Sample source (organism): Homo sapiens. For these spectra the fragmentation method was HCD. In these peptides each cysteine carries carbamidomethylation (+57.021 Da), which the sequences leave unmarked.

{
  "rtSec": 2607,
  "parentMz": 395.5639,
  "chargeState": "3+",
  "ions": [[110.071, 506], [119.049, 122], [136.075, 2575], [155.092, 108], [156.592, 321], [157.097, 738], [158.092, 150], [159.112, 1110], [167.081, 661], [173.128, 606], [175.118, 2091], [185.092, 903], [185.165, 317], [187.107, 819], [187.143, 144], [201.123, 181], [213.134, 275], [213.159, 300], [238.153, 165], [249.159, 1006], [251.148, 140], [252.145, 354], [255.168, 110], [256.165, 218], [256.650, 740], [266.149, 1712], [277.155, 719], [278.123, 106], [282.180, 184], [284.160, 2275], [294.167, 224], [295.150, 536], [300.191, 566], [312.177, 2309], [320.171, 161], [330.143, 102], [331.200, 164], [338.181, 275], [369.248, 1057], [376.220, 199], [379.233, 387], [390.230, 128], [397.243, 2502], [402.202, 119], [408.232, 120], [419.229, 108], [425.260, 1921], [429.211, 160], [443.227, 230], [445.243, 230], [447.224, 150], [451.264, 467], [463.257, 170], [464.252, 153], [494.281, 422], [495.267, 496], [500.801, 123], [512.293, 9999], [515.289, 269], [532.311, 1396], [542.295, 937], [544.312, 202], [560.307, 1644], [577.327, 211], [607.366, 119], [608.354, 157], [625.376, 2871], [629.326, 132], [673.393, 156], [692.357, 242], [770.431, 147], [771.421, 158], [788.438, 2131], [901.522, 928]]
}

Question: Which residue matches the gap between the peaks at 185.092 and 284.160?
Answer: For a gap of 99.068, the match is valine (V), with residue mass 99.068.

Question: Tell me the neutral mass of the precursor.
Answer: The value is 1183.670 Da, the product of (m/z − 1.00728) and 3.

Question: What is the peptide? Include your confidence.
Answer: PSVLYISLHR (0.99)

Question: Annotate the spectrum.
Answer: y1+ +R = 175.118; y2+ +H = 312.177; y2++ = 156.592; y3+ +L = 425.260; y3++ = 213.134; y4+ +S = 512.293; y4++ = 256.650; y5+ +I = 625.376; y6+ +Y = 788.438; y7+ +L = 901.522; y7++ = 451.264; y8++ +V = 500.801; y9++ +S = 544.312; b2+ +PS = 185.092; b3+ +V = 284.160; b4+ +L = 397.243; b5+ +Y = 560.307; b6+ +I = 673.393; y1-NH3+ = 158.092; y2-H2O+ = 294.167; y2-NH3+ = 295.150; y3-NH3+ = 408.232; y4-H2O+ = 494.281; y4-NH3+ = 495.267; y5-H2O+ = 607.366; y5-NH3+ = 608.354; y6-H2O+ = 770.431; b2-H2O+ = 167.081; b3-H2O+ = 266.149; b4-H2O+ = 379.233; b5-H2O+ = 542.295; a2+ = 157.097; a3+ = 256.165; a4+ = 369.248; a5+ = 532.311; internal SV-CO = 159.112; internal IS-CO = 173.128; internal VL-CO = 185.165; internal SV = 187.107; internal IS = 201.123; internal VL = 213.159; internal LY-CO = 249.159; internal LH = 251.148; internal LY = 277.155; internal SVL-H2O = 282.180; internal SVL = 300.191; internal SLH-H2O = 320.171; internal SLH = 338.181; internal VLY = 376.220; internal SVLY = 463.257; H immonium = 110.071; Y immonium = 136.075

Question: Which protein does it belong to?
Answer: Histone deacetylase 5 (HDAC5, Q9UQL6), residues 885 to 894 (shared; other genes: 1).